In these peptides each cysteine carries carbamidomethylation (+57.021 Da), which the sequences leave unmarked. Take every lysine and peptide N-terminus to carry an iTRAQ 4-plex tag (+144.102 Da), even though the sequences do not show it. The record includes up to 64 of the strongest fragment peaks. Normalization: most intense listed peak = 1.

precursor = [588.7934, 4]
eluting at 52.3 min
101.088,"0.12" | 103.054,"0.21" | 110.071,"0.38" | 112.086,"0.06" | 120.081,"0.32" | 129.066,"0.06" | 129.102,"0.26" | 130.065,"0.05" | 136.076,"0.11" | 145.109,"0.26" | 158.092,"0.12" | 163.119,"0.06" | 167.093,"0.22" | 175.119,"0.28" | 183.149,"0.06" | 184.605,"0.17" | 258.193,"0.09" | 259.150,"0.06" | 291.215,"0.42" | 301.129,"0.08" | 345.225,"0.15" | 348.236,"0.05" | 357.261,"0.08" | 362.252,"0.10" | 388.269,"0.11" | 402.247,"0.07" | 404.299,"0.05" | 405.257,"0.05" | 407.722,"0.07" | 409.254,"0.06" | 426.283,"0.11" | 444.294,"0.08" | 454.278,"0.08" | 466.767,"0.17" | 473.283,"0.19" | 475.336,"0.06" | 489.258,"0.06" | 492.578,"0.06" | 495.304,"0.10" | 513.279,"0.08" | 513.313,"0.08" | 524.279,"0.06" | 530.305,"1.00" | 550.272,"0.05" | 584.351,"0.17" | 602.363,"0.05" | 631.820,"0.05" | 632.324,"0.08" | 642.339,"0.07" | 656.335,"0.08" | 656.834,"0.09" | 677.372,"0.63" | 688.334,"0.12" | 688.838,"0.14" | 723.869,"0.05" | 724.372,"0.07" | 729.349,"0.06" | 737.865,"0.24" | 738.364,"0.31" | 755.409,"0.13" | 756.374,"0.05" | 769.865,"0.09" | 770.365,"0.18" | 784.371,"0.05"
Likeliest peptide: IVSSAM[Oxidation]EPDREYHFGQAVR
Reliability: 0.99
PTMs: oxidation on M6
Molecular formula: C99[13C]3H158N29[15N]O32S
Theoretical neutral mass: 2351.1450 Da
Precursor error: -0.2 ppm
Share of listed intensity explained: 59%
Backbone bonds with an ion: 13 of 18
From protein: Complement factor H (CFH, P08603)
Organism: Homo sapiens
Measured neutral mass: 2351.144 Da
Order taken from the database: S4-A5, M6-E7, P8-D9, R10-E11, A17-V18
Ions assigned: y1 = 175.119, y3 = 345.225, y4 = 473.283, y5 = 530.305, y6 = 677.372, y7++ = 407.722, y10++ = 631.820, y12++ = 737.865, b1 = 258.193, b2 = 357.261, b3 = 444.294, b5 = 602.363, b11++ = 688.334, b12++ = 769.865, y1-NH3 = 158.092, y5-NH3 = 513.279, y12-NH3++ = 729.349, b3-H2O = 426.283, b4-H2O = 513.313, b5-H2O = 584.351, internal YH = 301.129, H immonium = 110.071, R-NH3 immonium = 112.086, F immonium = 120.081, Y immonium = 136.076, cleaved tag = 145.109, b11++ isotope = 688.838, y12++ isotope = 738.364

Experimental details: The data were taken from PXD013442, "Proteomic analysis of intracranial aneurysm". Derived from Homo sapiens. Sample details: material: brain vessel tissue; groups in itraq mix: control and three intracranial aneurysm subgroups (pooled). The peptides result from digestion with trypsin. Acquisition: HCD on LTQ Orbitrap.